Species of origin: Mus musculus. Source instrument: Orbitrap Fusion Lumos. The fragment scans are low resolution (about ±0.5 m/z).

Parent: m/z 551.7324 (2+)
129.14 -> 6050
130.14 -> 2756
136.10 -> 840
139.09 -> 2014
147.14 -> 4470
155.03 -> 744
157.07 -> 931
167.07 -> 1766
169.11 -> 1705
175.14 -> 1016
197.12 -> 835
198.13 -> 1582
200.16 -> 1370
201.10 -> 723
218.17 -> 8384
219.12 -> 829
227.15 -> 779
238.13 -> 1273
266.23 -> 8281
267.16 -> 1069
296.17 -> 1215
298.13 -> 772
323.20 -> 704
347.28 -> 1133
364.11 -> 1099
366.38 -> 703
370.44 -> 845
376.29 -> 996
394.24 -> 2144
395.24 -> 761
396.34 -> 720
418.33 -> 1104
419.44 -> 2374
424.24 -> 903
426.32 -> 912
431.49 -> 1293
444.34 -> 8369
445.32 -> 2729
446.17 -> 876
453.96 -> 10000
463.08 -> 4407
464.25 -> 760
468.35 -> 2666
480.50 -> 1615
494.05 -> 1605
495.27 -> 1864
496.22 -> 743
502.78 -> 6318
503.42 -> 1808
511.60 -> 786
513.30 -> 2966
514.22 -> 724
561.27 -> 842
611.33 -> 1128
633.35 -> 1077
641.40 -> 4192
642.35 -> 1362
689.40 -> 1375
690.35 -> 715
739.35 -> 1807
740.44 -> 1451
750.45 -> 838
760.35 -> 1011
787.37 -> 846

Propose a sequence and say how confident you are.
1. S(+79.97)PVKS(+79.97)PEAK (99%)

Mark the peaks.
y2+ (218.17); y4+ (444.34); b3-H3PO4+ (266.23); p-H3PO4++ (502.78); y1-H2O+ (129.14); y1+ (147.14); y6-H3PO4+ (641.40); y5-H3PO4+ (513.30); y4+ isotope (445.32); y8++ (468.35); b4-H3PO4+ or b7-H3PO4++ (394.24); y6+ (739.35); b2-H3PO4+ (167.07); y2-H2O+ (200.16); y6-H3PO4+ isotope (642.35); y3+ (347.28); y5+ (611.33); b3+ (364.11); b7-H3PO4+ (787.37); b5-H3PO4+ (561.27); y5-H3PO4+ isotope (514.22)

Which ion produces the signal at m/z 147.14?
The peak at m/z 147.14 is assigned to y1+, which represents the last residue (K), charge 1+.

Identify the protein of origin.
Neurofilament medium polypeptide (Nefm, P08553), residues 502 to 510.

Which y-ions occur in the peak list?
y1, y2, y3, y4, y5, y6 and y8.